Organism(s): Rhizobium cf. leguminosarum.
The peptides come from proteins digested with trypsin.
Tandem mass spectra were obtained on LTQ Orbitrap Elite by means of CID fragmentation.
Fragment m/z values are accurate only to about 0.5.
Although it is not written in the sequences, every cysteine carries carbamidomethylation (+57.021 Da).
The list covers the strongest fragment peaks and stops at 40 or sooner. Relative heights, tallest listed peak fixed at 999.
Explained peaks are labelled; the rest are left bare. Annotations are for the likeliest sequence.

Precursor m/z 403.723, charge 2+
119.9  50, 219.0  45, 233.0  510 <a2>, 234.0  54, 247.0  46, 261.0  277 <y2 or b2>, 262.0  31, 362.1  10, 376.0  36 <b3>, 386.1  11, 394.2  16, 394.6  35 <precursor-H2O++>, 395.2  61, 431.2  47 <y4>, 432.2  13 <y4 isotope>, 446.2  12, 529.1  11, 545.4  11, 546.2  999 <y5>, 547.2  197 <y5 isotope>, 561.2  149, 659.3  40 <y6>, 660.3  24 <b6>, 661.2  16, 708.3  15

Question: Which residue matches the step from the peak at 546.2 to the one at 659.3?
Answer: The residue mass of leucine or isoleucine (L/I) is 113.1, which matches the gap of 113.1.

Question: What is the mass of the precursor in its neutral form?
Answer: 805.431 Da, found by subtracting 1.00728 from the m/z and multiplying the difference by 2.

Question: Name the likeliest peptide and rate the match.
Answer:
  FIDGLNK 0.99

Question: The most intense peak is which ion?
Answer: The peak at m/z 546.2 is assigned to y5, which represents the last 5 residues (DGLNK), charge 1+.

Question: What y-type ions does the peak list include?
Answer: y4, y5 and y6.

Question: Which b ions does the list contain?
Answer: b3 and b6.

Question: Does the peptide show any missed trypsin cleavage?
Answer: Zero.